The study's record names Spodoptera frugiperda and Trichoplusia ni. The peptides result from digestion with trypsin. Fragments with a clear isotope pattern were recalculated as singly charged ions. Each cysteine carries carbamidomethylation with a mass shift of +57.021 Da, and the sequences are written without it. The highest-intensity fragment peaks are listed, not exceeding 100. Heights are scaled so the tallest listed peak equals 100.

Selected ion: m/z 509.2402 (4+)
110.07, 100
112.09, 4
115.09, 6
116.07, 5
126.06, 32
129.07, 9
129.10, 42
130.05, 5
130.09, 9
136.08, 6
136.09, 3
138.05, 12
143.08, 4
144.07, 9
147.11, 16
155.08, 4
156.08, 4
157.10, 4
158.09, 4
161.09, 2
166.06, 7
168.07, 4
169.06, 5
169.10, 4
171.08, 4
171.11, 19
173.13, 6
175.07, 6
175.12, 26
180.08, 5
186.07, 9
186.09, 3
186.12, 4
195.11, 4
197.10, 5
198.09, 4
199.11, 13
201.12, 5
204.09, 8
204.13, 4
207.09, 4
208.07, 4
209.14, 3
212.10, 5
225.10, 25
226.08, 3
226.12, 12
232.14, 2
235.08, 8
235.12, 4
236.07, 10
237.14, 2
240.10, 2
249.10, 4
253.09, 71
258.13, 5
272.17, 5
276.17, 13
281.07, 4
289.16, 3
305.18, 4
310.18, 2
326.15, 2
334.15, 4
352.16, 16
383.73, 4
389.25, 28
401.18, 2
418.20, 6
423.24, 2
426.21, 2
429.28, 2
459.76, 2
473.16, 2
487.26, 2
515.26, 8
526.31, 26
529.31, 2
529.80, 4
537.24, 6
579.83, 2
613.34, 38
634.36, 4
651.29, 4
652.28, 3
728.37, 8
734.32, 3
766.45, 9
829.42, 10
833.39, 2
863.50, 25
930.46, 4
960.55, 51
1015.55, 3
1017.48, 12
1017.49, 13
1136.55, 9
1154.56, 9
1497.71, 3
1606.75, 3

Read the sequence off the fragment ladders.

The neutral mass calculated from the precursor m/z 509.2402 and charge 4+ is 2032.932 Da.

We read the y series from the C-terminus, starting from water plus a proton (19.018):
y1 175.12: +156.10 = R
y2 276.17: +101.05 = T
y3 389.25: +113.08 = L/I
y4 526.31: +137.06 = H
y5 613.34: +87.03 = S
y6 728.37: +115.03 = D
y7 829.42: +101.05 = T
y8 930.46: +101.04 = T
y9 1017.49: +87.03 = S
y10 1154.56: +137.07 = H
y ion 1497.71: +343.15 = a gap of unknown composition
Beyond the last y ion, up to the whole peptide (MH+): 536.23 = a gap of unknown composition

b series | from N-terminus | start H+ (1.007):
b2 253.09: +252.08 = perhaps D + H (order unknown)
b3 352.16: +99.07 = V
b5 537.24: +185.08 = perhaps A + N, or G + Q (order unknown)

These steps get as far as (252.08 Da)V(185.08 Da)(343.15 Da)HSTTDSHLTR, leaving the gaps open. Read L as L or I.

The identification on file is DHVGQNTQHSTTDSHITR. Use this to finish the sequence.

Gap 252.08 -> DH (252.086)
Gap 185.08 -> GQ (185.080)
Gap 343.15 -> NTQ (343.149)
The peptide's calculated mass is 2032.931 Da.

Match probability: 0.99
Marked peaks: y1 = 175.12, y2 = 276.17, y3 = 389.25, y4 = 526.31, y5 = 613.34, y6 = 728.37, y7 = 829.42, y8 = 930.46, y9 = 1017.49, y10 = 1154.56, y13 = 1497.71, b2 = 253.09, b3 = 352.16, b5 = 537.24, b6²⁺ = 326.15, y1-NH3 = 158.09, y3-H2O²⁺ = 186.12, y10-H2O = 1136.55, y15-NH3²⁺ = 833.39, b2-H2O = 235.08, b3-H2O = 334.15, b7-H2O = 734.32, a2 = 225.10, int(VG-CO) = 129.10, int(VG) = 157.10, int(HV-CO) = 209.14, int(HV) = 237.14, int(GQNT) = 401.18, immonium H = 110.07, immonium R-NH3 = 112.09